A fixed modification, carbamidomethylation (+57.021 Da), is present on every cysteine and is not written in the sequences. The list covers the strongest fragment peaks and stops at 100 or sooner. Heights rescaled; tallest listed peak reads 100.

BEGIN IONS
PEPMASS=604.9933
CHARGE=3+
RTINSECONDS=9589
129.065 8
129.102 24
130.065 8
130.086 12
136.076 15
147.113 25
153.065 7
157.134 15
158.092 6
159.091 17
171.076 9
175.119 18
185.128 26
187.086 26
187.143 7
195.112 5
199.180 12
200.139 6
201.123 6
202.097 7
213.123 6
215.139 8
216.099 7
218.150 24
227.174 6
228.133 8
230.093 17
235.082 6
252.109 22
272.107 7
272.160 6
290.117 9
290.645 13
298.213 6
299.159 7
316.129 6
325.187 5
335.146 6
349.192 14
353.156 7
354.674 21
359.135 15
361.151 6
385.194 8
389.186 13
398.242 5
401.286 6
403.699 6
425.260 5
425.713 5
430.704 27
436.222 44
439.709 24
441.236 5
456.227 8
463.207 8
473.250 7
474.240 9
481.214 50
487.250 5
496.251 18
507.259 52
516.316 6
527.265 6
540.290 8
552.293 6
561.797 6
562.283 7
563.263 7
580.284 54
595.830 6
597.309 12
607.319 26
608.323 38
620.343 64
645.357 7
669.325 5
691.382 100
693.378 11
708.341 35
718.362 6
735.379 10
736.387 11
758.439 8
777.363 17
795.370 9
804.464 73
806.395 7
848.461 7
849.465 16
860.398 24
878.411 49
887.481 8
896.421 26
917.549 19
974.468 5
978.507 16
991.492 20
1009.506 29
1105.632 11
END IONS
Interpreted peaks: 129.102 y1-18; 130.086 y1-17; 147.113 y1; 157.134 LA-28 internal; 185.128 LA internal; 187.143 TL-28 internal; 199.180 LL-28 internal; 200.139 y2-18; 201.123 y2-17; 215.139 TL internal; 216.099 QS internal; 218.150 y2; 227.174 LL internal; 228.133 QV internal; 235.082 b2-17; 252.109 b2; 272.107 ASM-18 internal; 272.160 LAS internal; 290.117 ASM internal; 290.645 b5^2+; 298.213 LLA internal; 335.146 b3-18; 349.192 y3; 353.156 b3; 354.674 b6^2+; 361.151 ASMA internal; 389.186 b7-18^2+; 436.222 y4; 439.709 b8-18^2+; 463.207 b4-18; 481.214 b4; 496.251 b9-18^2+; 507.259 y5; 561.797 b10^2+; 580.284 b5; 620.343 y6; 691.382 y7; 708.341 b6; 777.363 b7-18; 795.370 b7; 804.464 y8; 878.411 b8-18; 896.421 b8; 917.549 y9; 991.492 b9-18; 1009.506 b9; 1105.632 y11
Rank 1: NHTQVQSTLLALASMAK
Est. probability: 99%
Could also be: none in contention
Modifications: none
Formula: C77H133N23O25S
Calculated mass: 1811.9564 Da
Mass error: +0.9 ppm
Intensity explained: 65%
Bonds covered: 15 of 16
Precursor neutral mass: 1811.958 Da

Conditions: In terms of species, the sample is from Homo sapiens. Sample conditions: material: saphenous vein tissue; clinical group: normal saphenous vein; extract: 4 M guanidine hydrochloride extract. Fragmentation method: HCD.